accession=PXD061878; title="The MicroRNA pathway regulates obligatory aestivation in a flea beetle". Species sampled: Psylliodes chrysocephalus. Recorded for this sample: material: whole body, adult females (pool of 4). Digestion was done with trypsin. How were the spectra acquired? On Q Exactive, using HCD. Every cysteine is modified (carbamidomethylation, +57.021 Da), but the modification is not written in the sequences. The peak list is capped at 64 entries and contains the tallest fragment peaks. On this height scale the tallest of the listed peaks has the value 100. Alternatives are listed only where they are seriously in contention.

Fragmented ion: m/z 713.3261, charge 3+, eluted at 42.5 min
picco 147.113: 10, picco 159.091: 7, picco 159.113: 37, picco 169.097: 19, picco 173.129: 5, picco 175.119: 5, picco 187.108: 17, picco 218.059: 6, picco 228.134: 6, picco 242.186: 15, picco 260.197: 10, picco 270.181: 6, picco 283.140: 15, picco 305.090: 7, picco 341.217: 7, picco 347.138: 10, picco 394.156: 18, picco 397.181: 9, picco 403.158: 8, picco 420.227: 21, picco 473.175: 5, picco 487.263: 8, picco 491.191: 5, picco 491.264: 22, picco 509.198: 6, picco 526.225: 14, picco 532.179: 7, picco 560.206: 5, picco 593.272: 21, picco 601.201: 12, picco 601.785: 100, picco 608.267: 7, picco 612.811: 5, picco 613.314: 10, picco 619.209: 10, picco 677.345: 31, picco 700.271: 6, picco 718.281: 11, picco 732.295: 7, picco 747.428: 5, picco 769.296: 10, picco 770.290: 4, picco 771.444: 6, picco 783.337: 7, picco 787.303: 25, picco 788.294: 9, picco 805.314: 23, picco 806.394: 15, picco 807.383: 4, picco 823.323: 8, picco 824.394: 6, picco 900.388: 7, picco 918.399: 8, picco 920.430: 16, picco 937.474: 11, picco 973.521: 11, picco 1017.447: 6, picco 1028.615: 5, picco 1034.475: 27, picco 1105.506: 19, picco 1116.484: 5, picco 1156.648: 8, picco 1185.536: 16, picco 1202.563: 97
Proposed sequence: SVCGSSGTSIPANNEWACLK
Conf.: 99%
Mods: only the fixed ones
Calculated monoisotopic mass: 2136.9568 Da
Bond coverage: 14 of 19
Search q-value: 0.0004
Source protein: Uncharacterized protein (PSYICH_LOCUS6540, A0A9P0CQP2)
Residues: 31-50
Organism: Psylliodes chrysocephalus
Order taken from the database: S1-V2, G4-S5, S6-S9
Fragment annotation:
147.113 y1
159.091 imm W
159.113 a2
169.097 b2-H2O
187.108 b2
218.059 int. CG
242.186 y2-H2O
260.197 y2
283.140 int. PAN
305.090 int. CGS
347.138 b3
397.181 int. PANN
420.227 y3
491.191 b5
491.264 y4
526.225 int. PANNE
593.272 y10-NH3++
601.785 y10++
677.345 y5
718.281 b8-H2O
805.314 b9-H2O
806.394 y6
823.323 b9
824.394 y15++
918.399 b10-H2O
920.430 y7
1017.447 y8-NH3
1034.475 y8
1105.506 y9
1185.536 y10-NH3
1202.563 y10